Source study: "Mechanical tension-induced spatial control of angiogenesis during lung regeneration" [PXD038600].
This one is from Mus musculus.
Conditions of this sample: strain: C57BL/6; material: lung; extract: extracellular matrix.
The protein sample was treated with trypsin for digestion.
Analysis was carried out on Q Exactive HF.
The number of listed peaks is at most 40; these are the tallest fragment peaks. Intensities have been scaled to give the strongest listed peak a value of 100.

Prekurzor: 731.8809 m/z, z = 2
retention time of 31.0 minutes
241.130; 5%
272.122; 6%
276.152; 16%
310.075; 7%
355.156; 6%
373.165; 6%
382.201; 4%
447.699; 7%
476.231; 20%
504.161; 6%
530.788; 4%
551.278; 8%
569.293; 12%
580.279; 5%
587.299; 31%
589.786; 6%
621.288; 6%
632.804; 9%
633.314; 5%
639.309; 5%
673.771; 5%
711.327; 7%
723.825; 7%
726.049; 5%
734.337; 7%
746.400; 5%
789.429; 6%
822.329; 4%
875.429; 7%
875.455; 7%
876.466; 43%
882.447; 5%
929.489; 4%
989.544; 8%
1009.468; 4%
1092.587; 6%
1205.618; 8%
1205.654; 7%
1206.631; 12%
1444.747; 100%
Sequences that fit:
* EKDTLSLSLAEEK - 99%
Modifications: none
Elemental formula: C62H107N15O25
Share of listed intensity explained: 39%
From protein: Ciliary rootlet coiled-coil protein 2 (Crocc2, F6XLV1)
Location: 906-918
Measured neutral mass: 1461.747 Da
Order taken from the database: E1-K2, L7-L9, A10-E11, E12-K13
Peak assignments: 876.466 -> y8; 587.299 -> b5; 476.231 -> y4; 276.152 -> y2; 1206.631 -> y11 iso1; 569.293 -> b5-H2O; 989.544 -> y9; 1205.618 -> y11; 355.156 -> b3-H2O; 789.429 -> y7; 373.165 -> b3